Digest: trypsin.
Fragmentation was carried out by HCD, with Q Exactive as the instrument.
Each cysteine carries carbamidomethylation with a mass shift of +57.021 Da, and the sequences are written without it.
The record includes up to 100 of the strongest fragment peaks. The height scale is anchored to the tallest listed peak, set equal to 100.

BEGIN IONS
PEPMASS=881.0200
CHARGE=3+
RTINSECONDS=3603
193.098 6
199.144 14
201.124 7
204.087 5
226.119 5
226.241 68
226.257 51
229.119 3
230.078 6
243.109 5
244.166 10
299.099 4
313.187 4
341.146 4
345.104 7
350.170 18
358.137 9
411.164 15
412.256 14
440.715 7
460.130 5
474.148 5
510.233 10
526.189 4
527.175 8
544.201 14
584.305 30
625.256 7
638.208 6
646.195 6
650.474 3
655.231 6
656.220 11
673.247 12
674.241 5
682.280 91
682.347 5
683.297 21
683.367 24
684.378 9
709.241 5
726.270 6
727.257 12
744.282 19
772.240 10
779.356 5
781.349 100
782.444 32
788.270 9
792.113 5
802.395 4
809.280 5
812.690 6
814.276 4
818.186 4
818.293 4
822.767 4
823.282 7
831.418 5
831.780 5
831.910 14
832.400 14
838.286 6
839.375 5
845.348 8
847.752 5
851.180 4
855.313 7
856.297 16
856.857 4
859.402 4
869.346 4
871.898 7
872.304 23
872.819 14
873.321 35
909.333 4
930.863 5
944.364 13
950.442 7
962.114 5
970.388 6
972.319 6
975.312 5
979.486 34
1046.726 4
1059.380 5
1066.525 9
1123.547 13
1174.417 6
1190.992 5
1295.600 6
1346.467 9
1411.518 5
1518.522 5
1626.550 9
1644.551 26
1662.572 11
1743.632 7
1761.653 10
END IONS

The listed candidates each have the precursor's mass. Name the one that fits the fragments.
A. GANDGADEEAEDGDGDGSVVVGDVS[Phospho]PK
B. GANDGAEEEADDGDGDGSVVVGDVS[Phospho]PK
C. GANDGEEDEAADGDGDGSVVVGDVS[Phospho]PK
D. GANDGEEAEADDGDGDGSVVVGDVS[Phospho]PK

The answer is D.

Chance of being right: 0.99
Identified fragments: 199.144 -> VV internal, 230.078 -> ND internal, 243.109 -> b3, 244.166 -> y2, 313.187 -> y3-H3PO4, 345.104 -> DGDG internal, 358.137 -> b4, 411.164 -> y3, 412.256 -> y4-H3PO4, 440.715 -> y8++, 510.233 -> y4, 526.189 -> b6-H2O, 527.175 -> b6-NH3, 544.201 -> b6, 584.305 -> y6-H3PO4, 625.256 -> y5, 655.231 -> b7-H2O, 656.220 -> b7-NH3, 673.247 -> b7, 682.280 -> y6, 683.367 -> y7-H3PO4, 726.270 -> b8-H2O, 727.257 -> b8-NH3, 744.282 -> b8, 781.349 -> y7, 782.444 -> y8-H3PO4, 855.313 -> b9-H2O, 856.297 -> b9-NH3, 873.321 -> b9, 944.364 -> b10, 979.486 -> y9, 1059.380 -> b11, 1066.525 -> y10, 1123.547 -> y11, 1174.417 -> b12, 1190.992 -> y24-H2O++, 1295.600 -> y13, 1346.467 -> b14, 1518.522 -> b16, 1644.551 -> b18-H2O, 1662.572 -> b18, 1743.632 -> b19-H2O, 1761.653 -> b19